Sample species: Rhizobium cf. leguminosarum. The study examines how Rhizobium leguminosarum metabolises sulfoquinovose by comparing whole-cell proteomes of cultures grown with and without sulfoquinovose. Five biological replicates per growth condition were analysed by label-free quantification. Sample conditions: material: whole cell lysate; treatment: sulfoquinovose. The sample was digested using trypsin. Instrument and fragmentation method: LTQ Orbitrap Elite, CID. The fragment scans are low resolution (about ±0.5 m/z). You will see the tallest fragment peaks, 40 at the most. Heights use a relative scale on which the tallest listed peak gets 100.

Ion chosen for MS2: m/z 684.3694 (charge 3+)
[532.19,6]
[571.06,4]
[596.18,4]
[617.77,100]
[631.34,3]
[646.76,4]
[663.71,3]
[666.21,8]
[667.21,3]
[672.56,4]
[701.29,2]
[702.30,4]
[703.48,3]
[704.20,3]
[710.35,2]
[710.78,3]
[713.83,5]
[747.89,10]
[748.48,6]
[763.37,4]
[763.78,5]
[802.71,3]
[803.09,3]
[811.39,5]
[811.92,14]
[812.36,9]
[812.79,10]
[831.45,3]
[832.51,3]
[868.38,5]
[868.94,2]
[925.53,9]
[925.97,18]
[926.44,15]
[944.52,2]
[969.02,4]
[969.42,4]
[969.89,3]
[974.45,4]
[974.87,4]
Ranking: {"LSPEVVFDAMPDLIHLVR": 0.90}
Modified residues: none
Elemental formula: C94H151N23O26S
Theoretical neutral mass: 2050.0921 Da
Precursor mass error: -2.8 ppm
Matched intensity: 38%
Neutral mass: 2050.086 Da
Stretches of unproven order: L1-S2, P3-R18
Identified fragments: 925.97 [y(16)++], 617.77 [y(16)+++]